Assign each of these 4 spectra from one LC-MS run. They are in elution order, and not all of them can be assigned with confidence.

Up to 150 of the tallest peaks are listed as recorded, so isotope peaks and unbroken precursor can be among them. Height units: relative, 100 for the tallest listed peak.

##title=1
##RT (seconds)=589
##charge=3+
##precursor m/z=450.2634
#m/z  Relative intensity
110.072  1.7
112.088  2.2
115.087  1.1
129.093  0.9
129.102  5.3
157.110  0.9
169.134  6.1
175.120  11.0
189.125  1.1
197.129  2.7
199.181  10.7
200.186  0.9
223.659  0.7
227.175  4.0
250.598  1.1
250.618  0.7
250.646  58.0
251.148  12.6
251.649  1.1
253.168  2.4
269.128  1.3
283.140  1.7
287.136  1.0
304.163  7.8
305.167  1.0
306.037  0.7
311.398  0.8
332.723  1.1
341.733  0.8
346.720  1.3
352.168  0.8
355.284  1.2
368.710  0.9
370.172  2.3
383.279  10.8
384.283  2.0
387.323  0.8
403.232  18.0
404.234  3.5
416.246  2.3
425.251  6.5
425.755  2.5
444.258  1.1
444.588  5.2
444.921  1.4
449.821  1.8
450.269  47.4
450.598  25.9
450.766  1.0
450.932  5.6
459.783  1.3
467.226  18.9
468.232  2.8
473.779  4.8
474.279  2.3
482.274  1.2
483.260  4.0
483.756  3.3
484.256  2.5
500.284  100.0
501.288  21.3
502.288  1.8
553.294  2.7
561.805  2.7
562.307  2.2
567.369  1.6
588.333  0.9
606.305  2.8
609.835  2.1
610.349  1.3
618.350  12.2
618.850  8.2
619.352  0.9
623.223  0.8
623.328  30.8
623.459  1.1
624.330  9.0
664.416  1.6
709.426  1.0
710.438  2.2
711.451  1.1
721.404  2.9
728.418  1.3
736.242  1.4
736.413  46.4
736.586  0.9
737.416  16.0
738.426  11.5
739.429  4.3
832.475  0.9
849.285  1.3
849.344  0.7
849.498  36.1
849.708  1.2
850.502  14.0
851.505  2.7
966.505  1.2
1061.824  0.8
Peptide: ILRPSD[Dehydrated]GKPVER
Estimated probability: 0.70
Could also be: ILRPS[Dehydrated]DGKPVER, probability 0.15
Protein match: Quinone-modifying oxidoreductase subunit QmoA (SAMN02745219_03059, A0A1M6L541) | Location: 228-239 | Measured neutral mass: 1347.768 Da
Assigned peaks for the first candidate: 500.284 -> y4, 250.646 -> y4(2+), 849.498 -> b8, 501.288 -> y4 iso1, 467.226 -> PSD[Dehydrated]GK internal, 403.232 -> y3, 850.502 -> b8 iso1, 251.148 -> y4(2+) iso1, 618.350 -> y11(2+), 175.120 -> y1, 383.279 -> b3, 199.181 -> a2, 618.850 -> y11(2+) iso1, 304.163 -> y2, 425.251 -> b8(2+), 169.134 -> PV-CO internal, 444.588 -> p-NH3(3+), 473.779 -> b9(2+), 227.175 -> b2, 483.260 -> y4-NH3, 404.234 -> y3 iso1, 721.404 -> b7, 468.232 -> PSD[Dehydrated]GK internal iso1, 561.805 -> y10(2+), 197.129 -> PV internal, 553.294 -> y10-NH3(2+), 851.505 -> b8 iso2, 425.755 -> b8(2+) iso1, 416.246 -> b8-H2O(2+), 370.172 -> SD[Dehydrated]GK internal, 474.279 -> b9(2+) iso1, 562.307 -> y10(2+) iso1, 112.088 -> immonium R-NH3, 609.835 -> y11-NH3(2+), 384.283 -> b3 iso1, 502.288 -> y4 iso2, 283.140 -> D[Dehydrated]GK internal, 567.369 -> b5, 444.921 -> p-NH3(3+) iso1, 355.284 -> a3, 482.274 -> y4-H2O, 966.505 -> y9, 251.649 -> y4(2+) iso2, 444.258 -> p-H2O(3+), 305.167 -> y2 iso1, 287.136 -> y2-NH3, 200.186 -> a2 iso1, 832.475 -> b8-NH3, 157.110 -> y1-H2O, 619.352 -> y11(2+) iso2

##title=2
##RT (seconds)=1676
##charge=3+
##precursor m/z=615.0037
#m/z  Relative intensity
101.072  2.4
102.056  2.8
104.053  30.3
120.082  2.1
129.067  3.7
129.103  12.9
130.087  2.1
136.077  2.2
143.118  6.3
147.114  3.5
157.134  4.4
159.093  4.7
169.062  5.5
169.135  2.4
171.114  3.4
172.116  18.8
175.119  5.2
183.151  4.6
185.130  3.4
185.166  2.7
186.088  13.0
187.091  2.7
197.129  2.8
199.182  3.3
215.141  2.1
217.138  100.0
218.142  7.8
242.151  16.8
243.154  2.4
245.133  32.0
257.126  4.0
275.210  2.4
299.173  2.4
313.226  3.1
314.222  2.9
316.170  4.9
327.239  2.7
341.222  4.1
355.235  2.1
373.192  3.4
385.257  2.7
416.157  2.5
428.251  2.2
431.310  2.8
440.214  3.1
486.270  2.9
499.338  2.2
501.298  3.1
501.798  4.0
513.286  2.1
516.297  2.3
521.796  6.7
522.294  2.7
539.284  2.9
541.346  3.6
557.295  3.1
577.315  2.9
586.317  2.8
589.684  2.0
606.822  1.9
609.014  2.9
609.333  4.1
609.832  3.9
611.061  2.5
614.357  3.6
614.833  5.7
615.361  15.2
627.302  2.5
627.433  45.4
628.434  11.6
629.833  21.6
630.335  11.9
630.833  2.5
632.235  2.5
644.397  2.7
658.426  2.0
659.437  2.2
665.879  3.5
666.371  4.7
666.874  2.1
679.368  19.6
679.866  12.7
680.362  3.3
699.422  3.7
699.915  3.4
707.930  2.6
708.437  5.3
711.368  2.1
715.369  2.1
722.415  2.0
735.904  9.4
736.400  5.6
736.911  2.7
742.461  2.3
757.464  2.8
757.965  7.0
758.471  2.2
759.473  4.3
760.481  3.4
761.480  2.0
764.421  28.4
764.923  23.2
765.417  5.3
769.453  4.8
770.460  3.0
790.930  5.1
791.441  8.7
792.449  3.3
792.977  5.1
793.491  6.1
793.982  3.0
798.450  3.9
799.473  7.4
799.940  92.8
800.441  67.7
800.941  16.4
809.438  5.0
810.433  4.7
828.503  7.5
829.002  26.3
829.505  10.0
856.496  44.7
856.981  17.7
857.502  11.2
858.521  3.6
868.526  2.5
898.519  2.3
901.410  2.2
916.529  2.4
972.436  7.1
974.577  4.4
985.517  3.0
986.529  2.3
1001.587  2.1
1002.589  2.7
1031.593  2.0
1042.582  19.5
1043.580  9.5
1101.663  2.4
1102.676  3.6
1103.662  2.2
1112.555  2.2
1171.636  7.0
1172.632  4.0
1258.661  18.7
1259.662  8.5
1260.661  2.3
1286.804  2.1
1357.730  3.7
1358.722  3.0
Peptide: no peptide assigned
Measured neutral mass: 1841.989 Da

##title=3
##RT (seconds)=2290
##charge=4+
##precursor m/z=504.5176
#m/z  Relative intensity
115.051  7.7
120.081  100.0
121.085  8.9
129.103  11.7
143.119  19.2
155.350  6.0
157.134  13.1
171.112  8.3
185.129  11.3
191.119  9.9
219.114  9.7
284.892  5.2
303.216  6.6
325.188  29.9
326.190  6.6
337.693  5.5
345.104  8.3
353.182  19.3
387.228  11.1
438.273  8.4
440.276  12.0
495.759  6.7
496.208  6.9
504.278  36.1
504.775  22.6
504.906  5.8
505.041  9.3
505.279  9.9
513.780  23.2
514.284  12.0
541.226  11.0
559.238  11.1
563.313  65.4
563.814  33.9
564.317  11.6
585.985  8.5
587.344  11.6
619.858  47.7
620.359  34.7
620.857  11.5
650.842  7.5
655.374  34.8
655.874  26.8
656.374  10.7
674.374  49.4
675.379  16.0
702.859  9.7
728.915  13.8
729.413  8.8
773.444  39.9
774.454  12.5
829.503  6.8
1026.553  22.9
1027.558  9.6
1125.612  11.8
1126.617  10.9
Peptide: GGDDTLFALVD[Dehydrated]GVVSFHRK
Estimated probability: 0.85
Explained intensity: 78% | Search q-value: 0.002 | Protein match: Large ribosomal subunit protein bL27 (rpmA, A0A1M6FIC6) | Location: 54-72 | Measured neutral mass: 2014.041 Da
Assigned peaks: 120.081 -> immonium F, 563.313 -> y10(2+), 674.374 -> y5, 619.858 -> y11(2+), 773.444 -> y6, 655.374 -> y12(2+), 620.359 -> y11(2+) iso1, 563.814 -> y10(2+) iso1, 655.874 -> y12(2+) iso1, 513.780 -> y9(2+), 1026.553 -> y9, 353.182 -> VD[Dehydrated]GV internal, 675.379 -> y5 iso1, 728.915 -> y13(2+), 157.134 -> AL-CO internal, 774.454 -> y6 iso1, 514.284 -> y9(2+) iso1, 440.276 -> y3, 1125.612 -> y10, 129.103 -> y1-H2O, 564.317 -> y10(2+) iso2, 587.344 -> y4, 620.857 -> y11(2+) iso2, 185.129 -> AL internal, 387.228 -> y6(2+), 559.238 -> b6, 541.226 -> b6-H2O, 1126.617 -> y10 iso1, 656.374 -> y12(2+) iso2, 191.119 -> FA-CO internal, 219.114 -> FA internal, 1027.558 -> y9 iso1, 121.085 -> immonium F iso1, 729.413 -> y13(2+) iso1, 345.104 -> b4, 115.051 -> b2, 303.216 -> y2, 337.693 -> y5(2+)

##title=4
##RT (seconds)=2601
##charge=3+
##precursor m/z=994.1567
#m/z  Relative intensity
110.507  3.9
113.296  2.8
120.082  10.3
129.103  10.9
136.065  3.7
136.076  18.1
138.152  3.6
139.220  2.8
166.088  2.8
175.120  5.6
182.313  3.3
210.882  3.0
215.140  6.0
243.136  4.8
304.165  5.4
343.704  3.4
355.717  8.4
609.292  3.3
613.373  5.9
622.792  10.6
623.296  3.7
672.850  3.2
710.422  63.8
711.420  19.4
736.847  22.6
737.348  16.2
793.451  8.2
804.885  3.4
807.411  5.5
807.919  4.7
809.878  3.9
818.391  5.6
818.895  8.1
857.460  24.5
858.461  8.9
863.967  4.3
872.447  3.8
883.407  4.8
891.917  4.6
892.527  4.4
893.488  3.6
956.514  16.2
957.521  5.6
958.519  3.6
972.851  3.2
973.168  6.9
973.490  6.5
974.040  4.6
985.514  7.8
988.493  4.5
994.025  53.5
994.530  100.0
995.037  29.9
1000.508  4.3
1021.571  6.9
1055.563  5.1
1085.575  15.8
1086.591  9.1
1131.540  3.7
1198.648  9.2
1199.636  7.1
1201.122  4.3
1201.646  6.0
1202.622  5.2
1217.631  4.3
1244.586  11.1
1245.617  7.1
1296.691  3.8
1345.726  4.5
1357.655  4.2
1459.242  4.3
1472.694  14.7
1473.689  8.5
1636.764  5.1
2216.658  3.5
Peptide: no peptide assigned
Measured neutral mass: 2979.448 Da

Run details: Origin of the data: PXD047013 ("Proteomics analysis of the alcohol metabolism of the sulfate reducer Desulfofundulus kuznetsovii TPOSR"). Origin (species): Desulfofundulus sp. TPOSR. Recorded for this sample: strain: TPOSR (DSM 110707); genome: GCF_011393055.1; material: cells; treatment: lactate (20 mM) as electron donor; time: mid-exponential phase. Protease used: trypsin. Run on Orbitrap Exploris 480, fragmented with HCD.